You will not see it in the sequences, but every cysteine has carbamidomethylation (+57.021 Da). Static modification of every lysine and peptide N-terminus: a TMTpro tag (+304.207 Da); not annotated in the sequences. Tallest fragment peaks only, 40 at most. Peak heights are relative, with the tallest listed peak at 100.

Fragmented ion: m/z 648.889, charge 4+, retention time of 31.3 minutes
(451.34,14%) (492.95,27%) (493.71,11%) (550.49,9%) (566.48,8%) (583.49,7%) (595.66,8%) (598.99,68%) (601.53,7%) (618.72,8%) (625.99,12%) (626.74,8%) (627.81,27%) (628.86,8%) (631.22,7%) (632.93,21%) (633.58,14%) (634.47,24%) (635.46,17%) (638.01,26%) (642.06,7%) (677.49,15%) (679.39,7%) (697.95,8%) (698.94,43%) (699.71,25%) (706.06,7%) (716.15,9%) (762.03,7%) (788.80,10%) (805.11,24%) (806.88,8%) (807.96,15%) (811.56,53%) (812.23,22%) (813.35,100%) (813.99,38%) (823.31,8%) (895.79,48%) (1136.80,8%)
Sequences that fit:
  KMVNDAEPDTKK | 0.99
Modifications: only the fixed ones | Calculated mass: 2591.5099 Da | Protein: ATP-dependent RNA helicase DDX18 (DDX18, Q9NVP1) | Location: 116-127 | Organism: Homo sapiens | Precursor neutral mass: 2591.527 Da
Peak labels: 451.34 y1, 492.95 y3++, 550.49 y4++, 598.99 b5++ or y5++, 634.47 b6++, 698.94 y7++ or b7++, 805.11 b9++, 813.35 y9++

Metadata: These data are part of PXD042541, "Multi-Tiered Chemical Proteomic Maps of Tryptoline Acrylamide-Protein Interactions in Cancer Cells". Source organism: Homo sapiens. Sample conditions: strain: Ramos; material: cells. enzyme=trypsin. The fragmentation method was CID. Expect fragment mass errors of up to 0.5 m/z.